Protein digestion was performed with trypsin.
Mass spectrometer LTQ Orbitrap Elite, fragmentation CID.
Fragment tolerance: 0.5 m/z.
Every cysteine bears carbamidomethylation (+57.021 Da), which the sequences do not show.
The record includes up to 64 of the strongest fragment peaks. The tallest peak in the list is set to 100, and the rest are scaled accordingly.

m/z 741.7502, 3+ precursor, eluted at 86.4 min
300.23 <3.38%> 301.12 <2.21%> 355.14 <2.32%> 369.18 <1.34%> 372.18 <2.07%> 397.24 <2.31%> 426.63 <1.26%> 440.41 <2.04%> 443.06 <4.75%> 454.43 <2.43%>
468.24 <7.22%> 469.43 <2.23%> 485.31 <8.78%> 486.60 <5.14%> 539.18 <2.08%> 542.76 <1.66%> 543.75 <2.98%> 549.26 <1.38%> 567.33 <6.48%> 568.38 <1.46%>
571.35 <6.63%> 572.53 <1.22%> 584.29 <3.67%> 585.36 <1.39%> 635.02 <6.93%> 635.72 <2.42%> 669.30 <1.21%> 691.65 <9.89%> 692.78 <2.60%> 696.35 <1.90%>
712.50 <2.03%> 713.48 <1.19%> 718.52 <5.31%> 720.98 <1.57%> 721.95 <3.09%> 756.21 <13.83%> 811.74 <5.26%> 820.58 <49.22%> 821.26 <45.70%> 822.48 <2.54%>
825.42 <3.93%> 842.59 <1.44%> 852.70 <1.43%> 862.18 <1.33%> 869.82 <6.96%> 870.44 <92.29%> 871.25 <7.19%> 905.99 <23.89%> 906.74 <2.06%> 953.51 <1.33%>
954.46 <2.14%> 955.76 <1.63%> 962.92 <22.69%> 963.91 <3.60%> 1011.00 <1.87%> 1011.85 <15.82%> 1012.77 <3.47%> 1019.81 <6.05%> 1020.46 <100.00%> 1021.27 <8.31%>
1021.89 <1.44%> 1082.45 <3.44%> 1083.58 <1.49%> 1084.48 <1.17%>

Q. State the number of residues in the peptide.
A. 21 amino acid residues.

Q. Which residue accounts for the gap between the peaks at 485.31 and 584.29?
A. The spacing of 98.98 matches valine (V), whose residue mass is 99.07.

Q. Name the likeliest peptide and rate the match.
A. ALDNAVEELALISGQKPVVTR, probability 99%

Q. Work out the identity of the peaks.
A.
| m/z | ion |
|---|---|
| 300.23 | b3 |
| 397.24 | b4-NH3 |
| 468.24 | b5-NH3 |
| 469.43 | b5-NH3 M+1 |
| 485.31 | b5 |
| 567.33 | b6-NH3 |
| 568.38 | b6-NH3 M+1 |
| 571.35 | y5 |
| 572.53 | y5 M+1 |
| 584.29 | b6 |
| 585.36 | b6 M+1 |
| 635.02 | y12++ |
| 691.65 | y13++ |
| 756.21 | y14++ |
| 820.58 | y15++ |
| 825.42 | b8-NH3 |
| 870.44 | y16++ |
| 905.99 | y17++ |
| 962.92 | y18++ |
| 1020.46 | y19++ |

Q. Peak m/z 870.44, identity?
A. The identity of the m/z 870.44 peak is y16++: the last 16 residues (VEELALISGQKPVVTR), charge 2+.